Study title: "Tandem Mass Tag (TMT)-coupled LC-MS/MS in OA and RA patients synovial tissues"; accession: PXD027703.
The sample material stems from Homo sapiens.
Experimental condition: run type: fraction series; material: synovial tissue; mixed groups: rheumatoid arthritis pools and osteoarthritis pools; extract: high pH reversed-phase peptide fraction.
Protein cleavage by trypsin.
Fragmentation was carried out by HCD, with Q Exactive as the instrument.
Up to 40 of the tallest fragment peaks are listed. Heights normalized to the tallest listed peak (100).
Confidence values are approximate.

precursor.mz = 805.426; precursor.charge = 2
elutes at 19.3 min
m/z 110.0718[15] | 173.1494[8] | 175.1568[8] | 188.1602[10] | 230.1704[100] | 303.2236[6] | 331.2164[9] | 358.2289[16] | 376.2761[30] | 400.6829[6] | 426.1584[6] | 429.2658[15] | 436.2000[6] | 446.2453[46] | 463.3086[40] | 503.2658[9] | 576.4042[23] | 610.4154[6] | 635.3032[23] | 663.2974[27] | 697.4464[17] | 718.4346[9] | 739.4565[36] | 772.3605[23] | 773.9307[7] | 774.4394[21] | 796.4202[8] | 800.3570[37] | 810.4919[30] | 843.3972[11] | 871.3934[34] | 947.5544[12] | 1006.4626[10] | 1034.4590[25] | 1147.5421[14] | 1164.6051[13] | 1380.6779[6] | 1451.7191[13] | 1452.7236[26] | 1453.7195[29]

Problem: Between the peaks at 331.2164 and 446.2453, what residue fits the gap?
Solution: Difference 115.0289, in line with aspartate (D) (residue mass 115.0269).

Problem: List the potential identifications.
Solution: (+229.16)-TDGC(+57.02)HAYLSK(+229.16)
Estimated confidence: high

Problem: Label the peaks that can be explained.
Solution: 376.2761 -> y1; 463.3086 -> y2; 739.4565 -> y4; 810.4919 -> y5; 947.5544 -> y6; 1164.6051 -> y8; 331.2164 -> b1; 446.2453 -> b2; 503.2658 -> b3; 663.2974 -> b4; 800.3570 -> b5; 400.6829 -> b5^2+; 871.3934 -> b6; 436.2000 -> b6^2+; 1034.4590 -> b7; 1147.5421 -> b8; 303.2236 -> a1; 635.3032 -> a4; 772.3605 -> a5; 843.3972 -> a6; 1006.4626 -> a7; 796.4202 -> parent-H2O^2+; 426.1584 -> internal-GC(+57.02)HA; 110.0718 -> H immonium; 230.1704 -> whole tag

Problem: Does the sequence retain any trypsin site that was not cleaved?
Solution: Missed cleavages: none.

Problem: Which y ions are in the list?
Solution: y1, y2, y4, y5, y6 and y8.

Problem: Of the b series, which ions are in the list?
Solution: b1, b2, b3, b4, b5, b6, b7 and b8.

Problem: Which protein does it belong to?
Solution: Adenylyl cyclase-associated protein 1 (CAP1, Q01518), residues 413 to 422.